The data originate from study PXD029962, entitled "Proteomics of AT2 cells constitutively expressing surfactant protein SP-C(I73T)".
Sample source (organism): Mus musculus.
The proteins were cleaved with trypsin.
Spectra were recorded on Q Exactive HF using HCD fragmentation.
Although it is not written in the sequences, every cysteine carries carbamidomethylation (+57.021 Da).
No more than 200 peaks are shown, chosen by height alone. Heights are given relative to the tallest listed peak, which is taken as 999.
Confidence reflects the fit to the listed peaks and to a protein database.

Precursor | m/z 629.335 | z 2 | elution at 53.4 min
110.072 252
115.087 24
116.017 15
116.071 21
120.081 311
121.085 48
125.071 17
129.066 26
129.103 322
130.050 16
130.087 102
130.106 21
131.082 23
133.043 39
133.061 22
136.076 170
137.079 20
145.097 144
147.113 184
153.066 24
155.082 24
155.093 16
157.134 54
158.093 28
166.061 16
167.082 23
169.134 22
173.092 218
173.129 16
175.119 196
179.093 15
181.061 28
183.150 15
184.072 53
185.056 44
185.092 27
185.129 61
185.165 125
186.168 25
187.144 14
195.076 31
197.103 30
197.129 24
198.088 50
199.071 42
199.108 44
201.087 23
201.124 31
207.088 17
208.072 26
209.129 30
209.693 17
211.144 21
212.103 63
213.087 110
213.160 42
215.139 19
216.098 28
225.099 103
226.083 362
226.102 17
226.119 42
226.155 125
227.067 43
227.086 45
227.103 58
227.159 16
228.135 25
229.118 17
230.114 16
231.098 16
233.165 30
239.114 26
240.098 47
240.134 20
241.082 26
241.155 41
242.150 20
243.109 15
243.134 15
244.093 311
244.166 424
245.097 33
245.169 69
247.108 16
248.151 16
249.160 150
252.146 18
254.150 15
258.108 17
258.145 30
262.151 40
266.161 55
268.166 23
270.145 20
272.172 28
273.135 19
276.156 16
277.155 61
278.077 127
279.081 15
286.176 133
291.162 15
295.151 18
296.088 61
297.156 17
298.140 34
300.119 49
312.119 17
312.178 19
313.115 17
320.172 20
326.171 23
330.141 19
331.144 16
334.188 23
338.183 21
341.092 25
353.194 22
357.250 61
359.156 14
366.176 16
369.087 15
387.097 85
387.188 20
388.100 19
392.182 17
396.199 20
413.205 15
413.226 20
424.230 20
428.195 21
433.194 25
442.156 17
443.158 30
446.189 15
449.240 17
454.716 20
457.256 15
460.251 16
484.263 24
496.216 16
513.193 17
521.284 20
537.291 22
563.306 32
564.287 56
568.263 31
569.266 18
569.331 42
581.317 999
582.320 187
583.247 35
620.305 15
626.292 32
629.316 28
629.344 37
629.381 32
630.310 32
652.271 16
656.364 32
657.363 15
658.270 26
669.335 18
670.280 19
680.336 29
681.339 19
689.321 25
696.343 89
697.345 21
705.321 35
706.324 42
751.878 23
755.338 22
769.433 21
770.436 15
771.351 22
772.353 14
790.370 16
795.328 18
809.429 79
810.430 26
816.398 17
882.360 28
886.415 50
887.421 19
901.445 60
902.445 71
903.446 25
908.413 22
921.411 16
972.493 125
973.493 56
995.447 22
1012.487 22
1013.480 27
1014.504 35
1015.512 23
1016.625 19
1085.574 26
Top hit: TAIYIDPATHR (confidence 99%)
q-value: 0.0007
Species: Mus musculus
Precursor neutral mass: 1256.655 Da
Peptide ends: one end was not made by the enzyme
Stretches of unproven order: T1-A2
Labelled peaks: 110.072 [imm(H)]; 136.076 [imm(Y)]; 137.079 [imm(Y) isotope]; 145.097 [a2]; 155.082 [b2-H2O]; 158.093 [y1-NH3]; 173.092 [b2]; 175.119 [y1]; 268.166 [b3-H2O]; 270.145 [PAT internal]; 286.176 [b3]; 291.162 [y5^2+]; 295.151 [y2-NH3]; 312.178 [y2]; 326.171 [IDP internal]; 392.182 [YID internal]; 396.199 [y3-NH3]; 413.226 [y3]; 449.240 [b4]; 484.263 [y4]; 563.306 [y5-H2O]; 564.287 [y5-NH3]; 581.317 [y5]; 582.320 [y5 isotope]; 696.343 [y6]; 697.345 [y6 isotope]; 809.429 [y7]; 810.430 [y7 isotope]; 972.493 [y8]; 973.493 [y8 isotope]; 1085.574 [y9]